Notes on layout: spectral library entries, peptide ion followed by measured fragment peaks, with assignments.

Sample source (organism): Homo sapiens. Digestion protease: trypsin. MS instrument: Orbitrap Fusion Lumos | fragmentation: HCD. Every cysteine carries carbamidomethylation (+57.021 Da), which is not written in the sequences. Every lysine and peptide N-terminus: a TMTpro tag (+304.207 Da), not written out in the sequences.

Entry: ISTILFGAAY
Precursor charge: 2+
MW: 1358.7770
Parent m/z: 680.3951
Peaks
120.0808 (10) immonium F
120.0836 (2)
149.2598 (2)
150.0704 (2)
159.8157 (2)
165.0549 (2)
178.4062 (100)
178.4128 (23)
182.0811 (5) y1
199.7871 (2)
215.6891 (2)
219.8409 (2)
231.8522 (2)
272.7243 (2)
276.1339 (2) internal FGA
303.7232 (2)
318.1815 (3) internal LFG
322.8053 (2)
351.2307 (3)
411.2877 (2)
416.7769 (4)
418.2977 (2) b1
431.2912 (2)
452.9317 (2)
482.7377 (2)
494.9839 (2)
497.3221 (2)
504.8250 (3)
524.7163 (2)
606.3779 (11) b3
691.4738 (2)
719.4623 (17) b4
776.4855 (2)
798.0065 (2)
832.5453 (16) b5
924.1234 (2)
929.6758 (5)
1019.0361 (2)
1036.6338 (3) b7
1047.3419 (2)
How sure: high, 99%

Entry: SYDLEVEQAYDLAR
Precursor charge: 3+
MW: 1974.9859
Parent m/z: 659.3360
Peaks
136.0757 (5) immonium Y
175.1186 (11) y1
178.4052 (100)
178.4119 (73)
178.4164 (6)
201.1230 (9) internal DL-CO
229.1179 (8) internal DL
240.0974 (9)
243.1335 (3) internal LE
246.1558 (7) y2
335.6721 (4)
359.2397 (22) y3
451.3206 (3)
456.7344 (4)
474.2668 (11) y4
477.7639 (3)
506.2686 (4)
513.2828 (3)
538.3532 (5)
555.3101 (6) b2
560.3728 (10)
637.3300 (28) y5
670.3370 (61) b3
708.3672 (31) y6
710.4357 (4)
783.4207 (33) b4
819.3996 (10) y7-NH3
836.4256 (24) y7
841.4371 (11)
884.4684 (9) a5
912.4634 (78) b5
930.4317 (4)
947.4556 (6) y8-H2O
965.4679 (32) y8
1011.5296 (11) b6
1064.5356 (12) y9
1140.5726 (5) b7
1154.6040 (4)
1193.5784 (4) y10
1821.0779 (7)
How sure: high, 99%